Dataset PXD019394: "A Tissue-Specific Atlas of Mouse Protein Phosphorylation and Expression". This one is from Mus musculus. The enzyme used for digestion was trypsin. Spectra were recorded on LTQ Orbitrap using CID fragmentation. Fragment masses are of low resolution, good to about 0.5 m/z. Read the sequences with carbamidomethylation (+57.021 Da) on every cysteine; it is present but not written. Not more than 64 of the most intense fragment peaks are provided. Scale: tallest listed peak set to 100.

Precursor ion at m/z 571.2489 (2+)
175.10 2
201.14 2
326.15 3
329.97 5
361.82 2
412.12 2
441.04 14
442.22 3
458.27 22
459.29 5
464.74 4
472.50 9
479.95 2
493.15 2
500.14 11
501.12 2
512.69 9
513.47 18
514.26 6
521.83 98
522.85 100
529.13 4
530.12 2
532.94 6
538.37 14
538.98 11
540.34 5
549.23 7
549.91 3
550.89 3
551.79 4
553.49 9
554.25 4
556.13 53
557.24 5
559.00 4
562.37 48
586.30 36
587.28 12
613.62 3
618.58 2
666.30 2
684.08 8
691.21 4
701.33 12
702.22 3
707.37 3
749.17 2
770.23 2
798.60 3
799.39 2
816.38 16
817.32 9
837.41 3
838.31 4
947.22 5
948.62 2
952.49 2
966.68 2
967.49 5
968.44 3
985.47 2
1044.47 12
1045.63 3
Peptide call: PPMDDQPGER - very strong, 99%
Chemical formula: C46H72N14O18S | Bonds covered: 7 of 9 | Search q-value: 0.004 | Observed mass: 1140.483 Da | Order not shown by the fragments: P2-M3, P7-G8
Fragment assignments: 175.10 y1; 458.27 y4; 586.30 y5; 701.33 y6; 816.38 y7; 1044.47 y9; 522.85 y9++; 326.15 b3; 441.04 b4; 556.13 b5; 838.31 b8; 967.49 b9; 666.30 b6-H2O; 562.37 p-H2O++; 442.22 b4 M+1; 459.29 y4 M+1; 557.24 b5 M+1; 587.28 y5 M+1; 702.22 y6 M+1; 817.32 y7 M+1; 968.44 b9 M+1; 1045.63 y9 M+1